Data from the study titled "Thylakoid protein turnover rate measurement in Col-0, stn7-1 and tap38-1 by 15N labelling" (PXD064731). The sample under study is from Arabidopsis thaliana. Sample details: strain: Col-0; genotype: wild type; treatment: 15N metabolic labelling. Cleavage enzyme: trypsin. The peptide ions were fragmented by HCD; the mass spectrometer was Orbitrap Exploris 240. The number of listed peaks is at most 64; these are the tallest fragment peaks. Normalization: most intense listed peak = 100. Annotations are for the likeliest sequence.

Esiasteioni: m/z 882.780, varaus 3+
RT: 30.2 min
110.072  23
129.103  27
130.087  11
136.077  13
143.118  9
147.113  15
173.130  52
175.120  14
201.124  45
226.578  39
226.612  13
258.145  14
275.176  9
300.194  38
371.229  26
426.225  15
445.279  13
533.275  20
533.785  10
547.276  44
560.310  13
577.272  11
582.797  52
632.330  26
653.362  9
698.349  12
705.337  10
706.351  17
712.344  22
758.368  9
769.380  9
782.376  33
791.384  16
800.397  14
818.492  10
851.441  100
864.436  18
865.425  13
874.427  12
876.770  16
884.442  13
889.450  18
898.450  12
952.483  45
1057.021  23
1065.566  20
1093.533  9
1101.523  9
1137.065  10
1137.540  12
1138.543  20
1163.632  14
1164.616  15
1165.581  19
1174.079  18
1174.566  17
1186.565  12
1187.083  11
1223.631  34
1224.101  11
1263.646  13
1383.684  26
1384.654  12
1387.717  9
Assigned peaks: y(8) = 851.441, b(11)++ = 582.797, a(2) = 173.130, y(9) = 952.483, b(2) = 201.124, b(10)++ = 547.276, b(3) = 300.194, y(12) = 1223.631, b(7)-H2O = 782.376, y(1)-H2O = 129.103, y(13) = 1383.684, b(12)++ = 632.330, b(4) = 371.229, immonium H = 110.072, y(20)++ = 1057.021, b(13)++ = 712.344, y(10) = 1065.566, y(21)++ = 1138.543, y(22)++ = 1174.079, b(17)-H2O++ = 889.450, b(15)++ = 791.384, precursor-H2O+++ = 876.770, y(8)++ = 426.225, y(1) = 147.113, b(7) = 800.397, y(2)-NH3 = 258.145, y(5) = 560.310, y(17)-H2O++ = 865.425, immonium Y = 136.077, y(4) = 445.279, b(12) = 1263.646, y(17)++ = 874.427, b(17)++ = 898.450, b(23)++ = 1186.565, y(1)-NH3 = 130.087, internal PGHDAV = 577.272, b(21)++ = 1101.523, b(10) = 1093.533, y(2) = 275.176
Peptide call: SLVAYHEVGHAVC[+57.0215]GTLTPGHDAVQK (prob. 0.99)
Modifications: carbamidomethylation on C13 | Theoretical neutral mass: 2645.3020 Da | Stretches of unproven order: S1-L2, H6-E7, G9-H10, G14-T15, P18-H20, A22-V23